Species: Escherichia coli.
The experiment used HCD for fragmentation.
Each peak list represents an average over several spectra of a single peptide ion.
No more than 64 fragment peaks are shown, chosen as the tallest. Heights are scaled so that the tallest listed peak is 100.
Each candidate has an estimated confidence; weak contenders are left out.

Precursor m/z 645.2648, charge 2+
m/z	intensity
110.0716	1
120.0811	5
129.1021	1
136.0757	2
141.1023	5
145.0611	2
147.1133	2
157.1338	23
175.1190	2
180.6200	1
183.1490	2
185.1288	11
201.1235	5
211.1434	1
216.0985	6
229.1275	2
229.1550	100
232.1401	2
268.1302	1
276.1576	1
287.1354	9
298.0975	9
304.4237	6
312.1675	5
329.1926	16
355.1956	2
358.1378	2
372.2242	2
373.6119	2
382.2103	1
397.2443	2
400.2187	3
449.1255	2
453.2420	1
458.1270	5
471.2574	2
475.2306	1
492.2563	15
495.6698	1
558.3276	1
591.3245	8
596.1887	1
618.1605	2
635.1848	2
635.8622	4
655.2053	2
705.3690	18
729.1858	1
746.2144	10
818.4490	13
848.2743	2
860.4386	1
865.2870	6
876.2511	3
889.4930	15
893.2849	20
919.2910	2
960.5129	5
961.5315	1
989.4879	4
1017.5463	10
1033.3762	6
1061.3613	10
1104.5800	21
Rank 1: C[+57.0215]HC[+57.0215]C[+57.0215]QFPAPL
ID confidence: confident
Modifications: carbamidomethylation on C1, carbamidomethylation on C3 and carbamidomethylation on C4
Explained intensity: 44%
Cleavages seen: 7 of 9
From protein: NAD-dependent protein deacylase (cobB, P75960)
Protein positions: 174-183
Organism: Escherichia coli
Order not fixed by the main ion series: C1-H2, P9-L10
Peak annotations: imm(H) (110.07); imm(F) (120.08); y2-H2O (211.14); y2 (229.16); b2 (298.10); b5^2 (373.61); y4 (397.24); internal C[+57.0215]C[+57.0215]Q (449.13); b3 (458.13); b7^2 (495.67); internal C[+57.0215]C[+57.0215]QF (596.19); b4 (618.16); b5-NH3 (729.19); b5 (746.21); a6 (865.29); b6-NH3 (876.25); b6 (893.28); a8 (1033.38); b8 (1061.36)